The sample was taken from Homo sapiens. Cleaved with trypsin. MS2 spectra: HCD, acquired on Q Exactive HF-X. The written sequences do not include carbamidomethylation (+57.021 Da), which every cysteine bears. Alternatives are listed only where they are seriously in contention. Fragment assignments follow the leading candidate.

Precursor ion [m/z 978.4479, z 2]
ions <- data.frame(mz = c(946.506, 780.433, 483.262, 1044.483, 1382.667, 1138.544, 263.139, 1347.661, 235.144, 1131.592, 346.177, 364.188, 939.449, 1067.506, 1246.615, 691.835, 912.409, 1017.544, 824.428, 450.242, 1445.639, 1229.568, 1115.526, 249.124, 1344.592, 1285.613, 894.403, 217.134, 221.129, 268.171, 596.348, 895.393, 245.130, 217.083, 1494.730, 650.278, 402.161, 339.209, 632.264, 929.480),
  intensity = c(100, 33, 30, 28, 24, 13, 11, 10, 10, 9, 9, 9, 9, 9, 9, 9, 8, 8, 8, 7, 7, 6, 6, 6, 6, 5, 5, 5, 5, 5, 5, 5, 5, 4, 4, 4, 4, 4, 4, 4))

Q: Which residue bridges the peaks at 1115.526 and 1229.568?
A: That is a gap of 114.042, so it matches asparagine (N) (residue mass 114.043).

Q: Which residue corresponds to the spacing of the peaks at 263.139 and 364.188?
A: The gap amounts to 101.049; the matching residue is threonine (T) at residue mass 101.048.

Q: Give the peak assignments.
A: 268.171 is y2 +SR(+6); 339.209 is y3 +A; 483.262 is y5 +GS; 596.348 is y6 +I; 780.433 is y8 +PS; 1044.483 is y10 +PS(ph); 1115.526 is y11 +A; 1229.568 is y12 +N; 1344.592 is y13 +D; 1445.639 is y14 +T; 263.139 is b2 +VY; 364.188 is b3 +T; 912.409 is b8; 946.506 is y10-H3PO4; 1017.544 is y11-H3PO4; 1131.592 is y12-H3PO4; 1246.615 is y13-H3PO4; 1347.661 is y14-H3PO4; 1494.730 is y15-H3PO4; 245.130 is b2-H2O; 346.177 is b3-H2O; 894.403 is b8-H2O; 895.393 is b8-NH3; 235.144 is a2; 217.083 is internal TD; 221.129 is internal TF-CO; 249.124 is internal TF; 402.161 is internal TDNA

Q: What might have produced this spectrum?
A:
#1 VYTFTDNAPS(ph)PSIGSASR(+6) | 0.99

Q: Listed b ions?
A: b2, b3 and b8.

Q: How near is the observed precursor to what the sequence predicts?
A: The calculated m/z equals 978.4457; accordingly, the error equals +2.2 ppm.

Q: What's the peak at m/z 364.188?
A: m/z 364.188 is due to b3, that is, the first 3 residues (VYT), charge 1+.

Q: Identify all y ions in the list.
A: y2, y3, y5, y6, y8, y10, y11, y12, y13 and y14.